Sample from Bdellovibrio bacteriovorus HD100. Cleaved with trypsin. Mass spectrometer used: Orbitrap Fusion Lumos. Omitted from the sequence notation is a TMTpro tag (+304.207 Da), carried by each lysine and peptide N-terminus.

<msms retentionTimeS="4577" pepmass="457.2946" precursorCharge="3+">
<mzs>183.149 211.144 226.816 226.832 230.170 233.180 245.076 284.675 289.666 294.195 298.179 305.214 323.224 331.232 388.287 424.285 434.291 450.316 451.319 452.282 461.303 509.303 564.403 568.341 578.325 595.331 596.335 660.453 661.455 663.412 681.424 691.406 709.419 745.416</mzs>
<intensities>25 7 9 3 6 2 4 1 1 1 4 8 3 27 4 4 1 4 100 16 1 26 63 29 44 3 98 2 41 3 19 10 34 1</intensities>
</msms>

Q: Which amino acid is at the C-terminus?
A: K, that is, lysine.

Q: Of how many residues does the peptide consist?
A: Residues: 7.

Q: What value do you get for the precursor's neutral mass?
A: Evaluating 3 × (m/z − 1.00728) gives 1368.862 Da.

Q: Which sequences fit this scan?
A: FGSLPLK
Probability correct: 98%

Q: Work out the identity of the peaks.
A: y1 at 451.319, b3 at 596.335, y2 at 564.403, b3-18 at 578.325, y3 at 661.455, b4 at 709.419, a3 at 568.341, y3^2 at 331.232, b2 at 509.303, int. LP-28 at 183.149, a4 at 681.424, b1 at 452.282, b4-18 at 691.406, cleaved tag at 305.214, int. LP at 211.144, a1 at 424.285, y1-17 at 434.291

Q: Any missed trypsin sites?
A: Zero missed sites.

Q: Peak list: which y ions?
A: y1, y2 and y3.